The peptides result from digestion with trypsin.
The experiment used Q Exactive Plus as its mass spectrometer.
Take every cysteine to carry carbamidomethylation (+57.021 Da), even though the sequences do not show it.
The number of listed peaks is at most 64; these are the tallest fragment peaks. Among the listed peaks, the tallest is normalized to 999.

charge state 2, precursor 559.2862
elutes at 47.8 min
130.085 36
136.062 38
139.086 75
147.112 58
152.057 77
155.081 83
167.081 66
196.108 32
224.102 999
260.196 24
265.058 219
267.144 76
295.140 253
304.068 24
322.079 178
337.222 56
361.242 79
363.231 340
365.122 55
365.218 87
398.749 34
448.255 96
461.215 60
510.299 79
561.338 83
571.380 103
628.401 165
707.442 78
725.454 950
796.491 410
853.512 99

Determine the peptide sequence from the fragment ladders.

The precursor ion (m/z 559.2862, charge 2+) has a neutral mass of 1116.558 Da.

Start at 19.018 (water plus a proton) and follow the y series from the C-terminus:
y1 147.112: +128.094 = K
y2 260.196: +113.084 = L/I
y3 361.242: +101.046 = T
y5 571.380: +210.138 = maybe L/I + P; order not shown
y6 628.401: +57.021 = G
y7 725.454: +97.053 = P
y8 796.491: +71.037 = A
y9 853.512: +57.021 = G
MH+ - last y ion: 264.05 = a gap, left open

Beginning at a proton (1.007), read the b ions from the N-terminus:
b? 265.058: +264.051 = a gap, left open
b? 322.079: +57.021 = G

These singly charged ions give only part of the sequence: {264.051}GAPG{210.138}TLK. Each L may be isoleucine.

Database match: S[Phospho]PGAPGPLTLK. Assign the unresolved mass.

S[Phospho]P weighs 264.051, for the gap of 264.051.
PL weighs 210.137, for the gap of 210.138.
The whole peptide comes to 1116.558 Da, against 1116.558 measured.

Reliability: 0.99
Fragment annotation: 130.085 y1-NH3 | 147.112 y1 | 155.081 internal PG | 167.081 b2-H3PO4 | 224.102 b3-H3PO4 | 260.196 y2 | 265.058 b2 | 295.140 b4-H3PO4 | 304.068 b3-H2O | 322.079 b3 | 361.242 y3 | 363.231 y7²⁺ | 365.218 internal PGPL | 398.749 y8²⁺ | 510.299 prec-H3PO4²⁺ | 571.380 y5 | 628.401 y6 | 707.442 y7-H2O | 725.454 y7 | 796.491 y8 | 853.512 y9